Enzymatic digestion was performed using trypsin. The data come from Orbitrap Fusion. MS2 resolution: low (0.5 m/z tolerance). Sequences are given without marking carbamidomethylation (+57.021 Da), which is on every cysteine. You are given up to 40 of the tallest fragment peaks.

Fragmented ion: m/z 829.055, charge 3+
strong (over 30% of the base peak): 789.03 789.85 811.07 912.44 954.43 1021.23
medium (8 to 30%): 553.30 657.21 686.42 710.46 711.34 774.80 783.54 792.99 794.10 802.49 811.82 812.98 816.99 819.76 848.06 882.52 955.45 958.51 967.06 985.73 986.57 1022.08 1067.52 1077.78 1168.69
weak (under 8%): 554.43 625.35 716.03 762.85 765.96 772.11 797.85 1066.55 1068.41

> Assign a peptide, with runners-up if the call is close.
DSEIAM[+15.9949]GAFQPAHTMVTEPPSPR
ID confidence: 0.99

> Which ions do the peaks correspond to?
y_5 = 553.30, y_5 isotope = 554.43, b_13++ = 686.42, y_13++ = 710.46, y_14++ = 774.80, y_7 = 783.54, b_15++ = 802.49, y_15++ = 848.06, y_8 = 882.52, y_17++ = 912.44, b_18++ = 967.06, y_18++ = 985.73, y_19++ = 1021.23, b_10 = 1066.55, y_20++ = 1077.78

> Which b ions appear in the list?
b10, b13, b15 and b18.

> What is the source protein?
Phospholipase D (KP509_21G083200, A0A8T2SBY7), residues 688 to 710.

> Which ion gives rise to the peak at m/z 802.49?
The peak at m/z 802.49 is the ion b_15++, which here means the first 15 residues (DSEIAMGAFQPAHTM), charge 2+.